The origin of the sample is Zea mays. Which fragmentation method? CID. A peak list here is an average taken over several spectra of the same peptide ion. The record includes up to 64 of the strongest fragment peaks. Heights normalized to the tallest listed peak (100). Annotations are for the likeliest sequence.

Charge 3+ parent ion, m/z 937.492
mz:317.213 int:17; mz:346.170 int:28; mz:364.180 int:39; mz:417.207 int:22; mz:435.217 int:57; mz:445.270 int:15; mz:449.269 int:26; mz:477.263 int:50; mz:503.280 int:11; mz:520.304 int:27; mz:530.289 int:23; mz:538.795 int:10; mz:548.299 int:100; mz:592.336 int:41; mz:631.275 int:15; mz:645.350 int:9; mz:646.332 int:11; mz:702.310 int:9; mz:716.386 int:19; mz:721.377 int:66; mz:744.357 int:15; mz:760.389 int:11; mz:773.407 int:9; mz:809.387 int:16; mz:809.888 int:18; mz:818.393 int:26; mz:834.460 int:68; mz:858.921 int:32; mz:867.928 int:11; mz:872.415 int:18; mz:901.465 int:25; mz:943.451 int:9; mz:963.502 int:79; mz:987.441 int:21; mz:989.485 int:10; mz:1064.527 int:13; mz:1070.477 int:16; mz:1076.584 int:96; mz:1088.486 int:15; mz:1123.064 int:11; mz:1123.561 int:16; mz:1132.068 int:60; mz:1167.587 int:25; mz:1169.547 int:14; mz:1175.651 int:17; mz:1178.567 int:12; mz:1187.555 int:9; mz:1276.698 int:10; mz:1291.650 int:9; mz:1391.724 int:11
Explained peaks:
| m/z | ion |
|---|---|
| 548.299 | b5 |
| 1076.584 | y9 |
| 963.502 | y8 |
| 834.460 | y7 |
| 721.377 | y6 |
| 1132.068 | y20^2 |
| 435.217 | SYIA internal |
| 477.263 | b4 |
| 592.336 | y5 |
| 364.180 | b3 |
| 346.170 | b3-H2O |
| 520.304 | a5 |
| 449.269 | a4 |
| 1167.587 | y21^2 |
| 901.465 | b9 |
| 530.289 | b5-H2O |
| 716.386 | b7 |
| 317.213 | y3 |
| 1175.651 | y10 |
| 1123.561 | y20-NH3^2 |
| 445.270 | y4 |
| 631.275 | PAGQYN internal |
| 1064.527 | b10 |
| 1178.567 | b11 |
| 1391.724 | y12 |
| 760.389 | y13^2 |
| 1123.064 | y20-H2O^2 |
| 538.795 | y9^2 |
| 1276.698 | y11 |
| 645.350 | b6 |
| 1291.650 | b12 |
| 773.407 | b8 |
Candidate: ISYIAPAGQYNLQDTVLELEFQGIK, 99%
Modifications: none
Elemental formula: C129H200N30O40
Calculated monoisotopic mass: 2809.4538 Da
Share of listed intensity explained: 78%
Protein: V-type proton ATPase catalytic subunit A (P49087)
Organism: Zea mays